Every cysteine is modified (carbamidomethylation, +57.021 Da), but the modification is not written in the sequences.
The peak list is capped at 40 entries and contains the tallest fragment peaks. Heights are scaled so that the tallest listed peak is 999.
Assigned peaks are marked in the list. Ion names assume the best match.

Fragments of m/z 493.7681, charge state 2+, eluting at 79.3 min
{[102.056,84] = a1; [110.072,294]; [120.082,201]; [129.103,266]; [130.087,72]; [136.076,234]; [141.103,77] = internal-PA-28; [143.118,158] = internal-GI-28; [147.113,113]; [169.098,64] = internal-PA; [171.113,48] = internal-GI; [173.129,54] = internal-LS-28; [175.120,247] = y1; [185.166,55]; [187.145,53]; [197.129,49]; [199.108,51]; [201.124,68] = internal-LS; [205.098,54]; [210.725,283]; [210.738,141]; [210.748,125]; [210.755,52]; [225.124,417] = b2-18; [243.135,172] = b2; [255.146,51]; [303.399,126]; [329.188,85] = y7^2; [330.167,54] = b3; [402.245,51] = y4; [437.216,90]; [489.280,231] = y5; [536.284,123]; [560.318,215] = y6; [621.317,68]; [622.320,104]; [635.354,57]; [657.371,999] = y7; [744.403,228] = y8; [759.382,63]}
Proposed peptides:
* [+42.0106]-SLSPASGIGR, 0.99
Modified residues: acetylation on the N-terminus
Intensity explained: 54%
Bond coverage: 6 of 9
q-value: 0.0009
Protein's organism: Drosophila melanogaster
Neutral mass: 985.522 Da
Order not shown by the fragments: S1-L2, G7-G9

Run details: The analysed material came from Drosophila melanogaster. Larvae grown on holidic food with light or isotope-labelled serine; total larval proteins reduced, alkylated, trypsin-digested, desalted on C18; LC-MS/MS on Q Exactive HF. Digestion protease: trypsin. Fragmented by HCD.